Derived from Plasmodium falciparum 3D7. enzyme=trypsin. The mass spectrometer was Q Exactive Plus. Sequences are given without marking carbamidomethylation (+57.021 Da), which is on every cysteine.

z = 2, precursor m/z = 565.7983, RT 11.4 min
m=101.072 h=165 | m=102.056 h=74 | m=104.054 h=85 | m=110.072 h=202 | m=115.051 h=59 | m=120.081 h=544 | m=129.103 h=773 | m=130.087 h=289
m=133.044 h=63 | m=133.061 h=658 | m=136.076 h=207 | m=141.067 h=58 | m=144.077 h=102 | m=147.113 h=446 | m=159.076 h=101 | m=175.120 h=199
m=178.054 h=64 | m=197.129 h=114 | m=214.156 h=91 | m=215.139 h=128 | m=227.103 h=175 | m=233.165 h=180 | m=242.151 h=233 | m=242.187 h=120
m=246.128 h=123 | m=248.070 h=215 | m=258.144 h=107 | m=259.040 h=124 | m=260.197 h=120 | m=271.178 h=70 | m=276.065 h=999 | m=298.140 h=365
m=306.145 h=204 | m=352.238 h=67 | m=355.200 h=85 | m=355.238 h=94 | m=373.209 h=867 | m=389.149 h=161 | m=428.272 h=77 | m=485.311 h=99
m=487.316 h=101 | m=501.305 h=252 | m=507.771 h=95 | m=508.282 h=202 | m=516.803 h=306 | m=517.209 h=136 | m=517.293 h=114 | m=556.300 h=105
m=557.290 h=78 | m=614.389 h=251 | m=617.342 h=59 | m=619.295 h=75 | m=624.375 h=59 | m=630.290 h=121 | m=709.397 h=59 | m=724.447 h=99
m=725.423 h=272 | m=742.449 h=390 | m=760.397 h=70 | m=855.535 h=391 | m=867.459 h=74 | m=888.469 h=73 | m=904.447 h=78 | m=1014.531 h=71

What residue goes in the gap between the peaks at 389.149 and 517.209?
That is a gap of 128.060, so it matches glutamine (Q) (residue mass 128.059).

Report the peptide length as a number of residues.
It has 9 residues.

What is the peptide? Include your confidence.
1) DCIQLKPEK	0.99

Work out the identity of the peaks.
101.07,imm(Q)
102.06,imm(E)
129.10,y1-H2O
130.09,y1-NH3
133.04,imm(C(cam))
147.11,y1
227.10,int(PE)
242.15,y4-H2O++
242.19,int(LK)
248.07,a2
258.14,y2-H2O
276.07,b2
355.20,y3-H2O
355.24,int(IQL)
373.21,y3
389.15,b3
428.27,y7++
501.31,y4
508.28,y8++
517.21,b4
557.29,precursor-NH3++
614.39,y5
630.29,b5
725.42,y6-NH3
742.45,y6
855.54,y7